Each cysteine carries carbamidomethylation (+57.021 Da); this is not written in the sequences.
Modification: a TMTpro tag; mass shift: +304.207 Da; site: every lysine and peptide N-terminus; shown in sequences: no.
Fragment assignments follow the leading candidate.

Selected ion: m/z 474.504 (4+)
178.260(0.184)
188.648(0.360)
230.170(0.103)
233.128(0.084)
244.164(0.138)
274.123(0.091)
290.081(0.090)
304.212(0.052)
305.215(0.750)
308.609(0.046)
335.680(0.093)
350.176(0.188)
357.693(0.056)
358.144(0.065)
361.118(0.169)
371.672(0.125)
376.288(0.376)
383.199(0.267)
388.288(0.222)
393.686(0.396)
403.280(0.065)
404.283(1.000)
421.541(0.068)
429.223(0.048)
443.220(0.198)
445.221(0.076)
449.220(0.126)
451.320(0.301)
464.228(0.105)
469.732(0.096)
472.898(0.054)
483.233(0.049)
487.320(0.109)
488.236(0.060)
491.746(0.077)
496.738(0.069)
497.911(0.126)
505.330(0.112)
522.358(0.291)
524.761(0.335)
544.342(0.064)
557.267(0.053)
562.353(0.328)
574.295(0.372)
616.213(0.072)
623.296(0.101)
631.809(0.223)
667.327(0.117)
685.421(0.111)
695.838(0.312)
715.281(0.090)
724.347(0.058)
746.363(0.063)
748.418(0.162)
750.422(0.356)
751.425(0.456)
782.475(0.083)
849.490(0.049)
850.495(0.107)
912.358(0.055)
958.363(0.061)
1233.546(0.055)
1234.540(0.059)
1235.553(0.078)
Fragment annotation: no ion series assigned
Putative peptide: none found

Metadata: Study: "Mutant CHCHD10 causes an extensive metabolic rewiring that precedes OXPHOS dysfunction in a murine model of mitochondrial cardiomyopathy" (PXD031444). The sample was prepared from Mus musculus. The sample: material: heart. Protein cleavage by trypsin. The fragmentation method was HCD, and the measurements were made on Orbitrap Fusion Lumos.